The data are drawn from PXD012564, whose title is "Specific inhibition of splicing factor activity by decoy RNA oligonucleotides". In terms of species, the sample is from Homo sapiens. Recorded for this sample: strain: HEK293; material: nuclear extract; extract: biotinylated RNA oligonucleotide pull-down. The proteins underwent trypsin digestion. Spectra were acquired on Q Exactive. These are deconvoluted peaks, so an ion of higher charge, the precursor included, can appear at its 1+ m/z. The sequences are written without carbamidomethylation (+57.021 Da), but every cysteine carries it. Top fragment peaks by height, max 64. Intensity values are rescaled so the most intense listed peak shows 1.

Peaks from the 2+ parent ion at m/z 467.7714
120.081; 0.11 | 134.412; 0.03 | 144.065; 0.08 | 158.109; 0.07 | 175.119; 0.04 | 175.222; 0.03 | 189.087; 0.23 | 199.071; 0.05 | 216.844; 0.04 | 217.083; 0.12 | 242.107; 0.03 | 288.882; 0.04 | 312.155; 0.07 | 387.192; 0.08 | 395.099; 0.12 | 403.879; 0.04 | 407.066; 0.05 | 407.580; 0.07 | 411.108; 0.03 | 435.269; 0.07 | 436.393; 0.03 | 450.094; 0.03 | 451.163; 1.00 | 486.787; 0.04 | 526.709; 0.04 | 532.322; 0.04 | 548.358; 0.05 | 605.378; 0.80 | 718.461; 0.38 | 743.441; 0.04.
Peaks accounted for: F immonium (120.081), y1 (175.119), a2 (189.087), b2-H2O (199.071), b2 (217.083), b3-H2O (312.155), b4 (387.192), y3 (435.269), y4 (548.358), y5 (605.378), y6 (718.461)
Interpretation: DTLGLFLR (near certain, 99%)
Monoisotopic mass: 933.5284 Da
Share of listed intensity explained: 52%
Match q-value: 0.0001
Precursor neutral mass: 933.528 Da